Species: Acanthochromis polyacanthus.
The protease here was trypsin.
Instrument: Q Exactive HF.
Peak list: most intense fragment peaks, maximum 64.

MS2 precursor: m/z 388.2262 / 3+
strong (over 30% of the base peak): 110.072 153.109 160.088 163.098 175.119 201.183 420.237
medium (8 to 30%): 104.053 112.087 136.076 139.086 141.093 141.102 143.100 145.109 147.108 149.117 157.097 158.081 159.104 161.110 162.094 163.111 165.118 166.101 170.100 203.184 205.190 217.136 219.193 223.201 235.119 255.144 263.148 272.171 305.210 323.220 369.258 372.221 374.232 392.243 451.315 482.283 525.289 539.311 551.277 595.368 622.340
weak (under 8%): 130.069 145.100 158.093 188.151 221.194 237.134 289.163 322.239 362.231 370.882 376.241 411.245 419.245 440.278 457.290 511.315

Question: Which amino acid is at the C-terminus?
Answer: It is arginine (R).

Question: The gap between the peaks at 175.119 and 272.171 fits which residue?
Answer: Observed 97.052, residue mass 97.053, matched to proline (P).

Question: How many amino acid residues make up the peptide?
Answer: It contains 7 residues.

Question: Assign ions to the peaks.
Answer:
y1: 175.119
y2: 272.171
y6 2+: 372.221
b1: 420.237
b2: 551.277
y1-NH3: 158.093
y2-NH3: 255.144
y3-NH3: 411.245
y4-NH3: 482.283
y5-NH3: 595.368
a1: 392.243
imm. M: 104.053
imm. R-NH3: 112.087
cleaved tag: 305.210

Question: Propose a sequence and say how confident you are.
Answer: [+304.2054]-DMLARPR (confidence 98%)

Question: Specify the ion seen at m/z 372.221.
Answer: The peak at m/z 372.221 is the ion y6 2+, which here means the last 6 residues (MLARPR), charge 2+.